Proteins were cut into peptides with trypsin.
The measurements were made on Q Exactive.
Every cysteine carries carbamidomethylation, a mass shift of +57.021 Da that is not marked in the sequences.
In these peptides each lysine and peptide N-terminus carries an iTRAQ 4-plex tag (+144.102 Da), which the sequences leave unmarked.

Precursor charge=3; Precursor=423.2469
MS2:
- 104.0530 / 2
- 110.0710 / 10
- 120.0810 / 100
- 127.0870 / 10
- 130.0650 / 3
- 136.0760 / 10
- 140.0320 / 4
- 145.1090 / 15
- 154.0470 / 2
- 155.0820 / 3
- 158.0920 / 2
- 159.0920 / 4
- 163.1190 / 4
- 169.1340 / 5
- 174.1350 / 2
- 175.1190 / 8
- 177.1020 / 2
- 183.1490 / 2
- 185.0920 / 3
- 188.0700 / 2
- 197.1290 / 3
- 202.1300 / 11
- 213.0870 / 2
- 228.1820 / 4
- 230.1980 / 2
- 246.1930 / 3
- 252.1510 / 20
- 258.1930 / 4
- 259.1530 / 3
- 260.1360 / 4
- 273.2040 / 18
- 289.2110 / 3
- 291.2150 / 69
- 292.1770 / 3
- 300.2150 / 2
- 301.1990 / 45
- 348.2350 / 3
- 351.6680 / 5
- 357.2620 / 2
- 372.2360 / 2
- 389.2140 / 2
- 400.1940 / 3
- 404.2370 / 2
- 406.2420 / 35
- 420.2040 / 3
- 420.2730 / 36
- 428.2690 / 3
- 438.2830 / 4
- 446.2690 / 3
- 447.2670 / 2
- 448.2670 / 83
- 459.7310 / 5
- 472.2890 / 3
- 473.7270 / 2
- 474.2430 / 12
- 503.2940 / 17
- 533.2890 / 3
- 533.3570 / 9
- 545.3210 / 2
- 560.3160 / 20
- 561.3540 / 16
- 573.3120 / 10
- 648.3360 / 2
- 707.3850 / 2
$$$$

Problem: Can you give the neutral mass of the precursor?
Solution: 1266.719 Da, from (m/z − 1.00728) × 3.

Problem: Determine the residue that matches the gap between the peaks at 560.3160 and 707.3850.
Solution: The residue mass of phenylalanine (F) is 147.0684, which matches the gap of 147.0690.

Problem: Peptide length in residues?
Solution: Residue count: 9.

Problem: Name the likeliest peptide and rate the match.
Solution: GVFIFGPDK
Chance of being right: 99%

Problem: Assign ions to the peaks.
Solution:
291.2150: y1 +K
406.2420: y2 +D
503.2940: y3 +P
252.1510: y3++
560.3160: y4 +G
707.3850: y5 +F
202.1300: b1 +G
301.1990: b2 +V
448.2670: b3 +F
561.3540: b4 +I
389.2140: y2-NH3
174.1350: a1
273.2040: a2
420.2730: a3
533.3570: a4
127.0870: internal GP-CO
155.0820: internal GP
185.0920: internal PD-CO
213.0870: internal PD
120.0810: immonium F
145.1090: whole tag

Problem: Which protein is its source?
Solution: Peroxiredoxin-6 (Prdx6b, Q8BG37), residues 133 to 141.

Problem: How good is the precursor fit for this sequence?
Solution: We calculate m/z 423.2478, so the error is -2.1 ppm.

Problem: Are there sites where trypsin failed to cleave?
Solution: Zero missed sites.

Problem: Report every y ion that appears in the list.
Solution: y1, y2, y3, y4 and y5.